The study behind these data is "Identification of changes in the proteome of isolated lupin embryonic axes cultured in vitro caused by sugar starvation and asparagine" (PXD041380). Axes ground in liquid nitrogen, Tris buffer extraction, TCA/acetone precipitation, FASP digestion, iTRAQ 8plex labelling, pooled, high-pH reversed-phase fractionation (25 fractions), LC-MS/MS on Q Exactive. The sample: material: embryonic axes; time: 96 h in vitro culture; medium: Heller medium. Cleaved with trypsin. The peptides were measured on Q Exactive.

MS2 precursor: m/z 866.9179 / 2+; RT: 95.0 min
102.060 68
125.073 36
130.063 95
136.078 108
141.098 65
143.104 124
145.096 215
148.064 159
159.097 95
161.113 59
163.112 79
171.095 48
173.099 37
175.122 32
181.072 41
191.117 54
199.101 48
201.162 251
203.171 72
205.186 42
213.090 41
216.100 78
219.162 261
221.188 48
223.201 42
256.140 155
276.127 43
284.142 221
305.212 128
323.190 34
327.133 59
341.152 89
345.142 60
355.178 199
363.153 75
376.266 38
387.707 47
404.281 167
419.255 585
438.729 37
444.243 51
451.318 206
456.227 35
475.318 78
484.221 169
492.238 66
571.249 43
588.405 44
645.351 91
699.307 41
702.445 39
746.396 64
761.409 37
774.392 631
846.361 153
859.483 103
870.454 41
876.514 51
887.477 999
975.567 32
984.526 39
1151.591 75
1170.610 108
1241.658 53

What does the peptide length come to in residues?
13 residues in total.

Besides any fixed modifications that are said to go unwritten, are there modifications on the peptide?
Reportable modification: yes; an iTRAQ 8-plex tag on the N-terminus.

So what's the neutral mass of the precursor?
1731.821 Da, from (m/z − 1.00728) × 2.

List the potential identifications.
#1 (+304.21)-NPEEIPWAESGAE: 99%

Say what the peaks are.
{"internal-SGA": 216.10, "whole tag": 305.21, "y4-H2O": 345.14, "internal-PWA": 355.18, "y4": 363.15, "b1": 419.26, "internal-PWAE": 484.22, "internal-PWAES": 571.25, "b3": 645.35, "a4": 746.40, "b4": 774.39, "y8": 846.36, "a5": 859.48, "b5-NH3": 870.45, "b5": 887.48, "b6": 984.53, "b7": 1170.61}